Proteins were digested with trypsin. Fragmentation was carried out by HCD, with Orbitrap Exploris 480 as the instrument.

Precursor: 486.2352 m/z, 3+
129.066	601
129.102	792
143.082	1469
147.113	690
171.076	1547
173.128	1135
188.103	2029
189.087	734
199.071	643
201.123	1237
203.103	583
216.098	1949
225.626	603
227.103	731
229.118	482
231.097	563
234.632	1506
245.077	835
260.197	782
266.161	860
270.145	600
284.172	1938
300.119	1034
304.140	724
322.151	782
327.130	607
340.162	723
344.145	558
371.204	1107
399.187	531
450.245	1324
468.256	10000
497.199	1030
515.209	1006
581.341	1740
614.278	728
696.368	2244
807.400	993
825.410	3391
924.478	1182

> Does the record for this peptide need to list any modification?
Modifications to report: none.

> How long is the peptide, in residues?
Peptide length = 13 residues.

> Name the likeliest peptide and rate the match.
NTESTVEDIPSHK, probability 99%

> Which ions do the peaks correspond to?
y1-H2O = 129.102, y1 = 147.113, int(ST-H2O) = 171.076, int(TV-CO) = 173.128, a2 = 188.103, int(ST) = 189.087, b2-NH3 = 199.071, int(TV) = 201.123, int(TE-CO) = 203.103, b2 = 216.098, y4-H2O^2+ = 225.626, int(VE) = 229.118, int(TE) = 231.097, y4^2+ = 234.632, int(ED) = 245.077, y2-H2O = 266.161, y2 = 284.172, int(PSH-H2O) = 304.140, int(PSH) = 322.151, b3-H2O = 327.130, int(VED) = 344.145, y3 = 371.204, y4-H2O = 450.245, y4 = 468.256, b5-H2O = 515.209, y5 = 581.341, b6-H2O = 614.278, y6 = 696.368, y7-H2O = 807.400, y7 = 825.410, y8 = 924.478

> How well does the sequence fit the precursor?
Theoretical m/z = 486.2353, thus error = -0.3 ppm.

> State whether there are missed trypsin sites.
Count: 0.

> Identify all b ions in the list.
b2.